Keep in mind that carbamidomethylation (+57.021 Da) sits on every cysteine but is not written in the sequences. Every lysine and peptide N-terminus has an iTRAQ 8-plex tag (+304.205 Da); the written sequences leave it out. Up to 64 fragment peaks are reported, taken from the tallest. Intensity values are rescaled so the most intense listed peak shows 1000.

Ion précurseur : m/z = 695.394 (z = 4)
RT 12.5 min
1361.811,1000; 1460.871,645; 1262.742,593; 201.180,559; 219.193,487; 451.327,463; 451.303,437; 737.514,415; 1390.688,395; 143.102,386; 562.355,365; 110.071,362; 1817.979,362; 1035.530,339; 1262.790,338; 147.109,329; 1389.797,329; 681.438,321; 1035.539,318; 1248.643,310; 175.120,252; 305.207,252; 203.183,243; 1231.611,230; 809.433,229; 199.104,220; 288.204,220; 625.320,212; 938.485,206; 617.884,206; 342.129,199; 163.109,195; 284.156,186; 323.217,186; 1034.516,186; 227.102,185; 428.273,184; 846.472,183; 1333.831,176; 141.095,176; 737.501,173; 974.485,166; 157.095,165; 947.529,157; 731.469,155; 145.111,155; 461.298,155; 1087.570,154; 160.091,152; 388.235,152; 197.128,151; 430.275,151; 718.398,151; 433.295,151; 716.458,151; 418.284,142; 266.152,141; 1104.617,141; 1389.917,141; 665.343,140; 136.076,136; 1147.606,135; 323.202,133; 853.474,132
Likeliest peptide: KPTPTEVVPVSPEDDQK (0.99)
Modified residues: only the fixed ones; Formula: C102[13C]21H204N29[15N]3O39; Matched intensity: 31%; Cleavages seen: 8 of 16; Protein: Pyruvate kinase (DS421_19g676130, A0A6B9VHT6); Residues: 64-80; Protein's organism: Arachis hypogaea; Measured neutral mass: 2777.547 Da; Order taken from the database: P2-E6, P9-S11, D14-Q16
Ions assigned: {"b7": 1361.811, "b8": 1460.871, "b6": 1262.742, "y1": 451.327, "b1": 737.514, "y2-NH3": 562.355, "y6": 1035.530, "prec^2+": 1389.797, "y4": 809.433, "int PTPTEV": 625.320, "y5": 938.485, "int PED": 342.129, "a7": 1333.831}

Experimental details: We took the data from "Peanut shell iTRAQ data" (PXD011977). Taxonomy: Arachis hypogaea. Sample details: run type: fraction series; material: shell; extract: high-pH reversed-phase peptide fraction; itraq channels: mixed treatment conditions. Digestion of the proteins employed trypsin. The instrument in this experiment was TripleTOF 5600.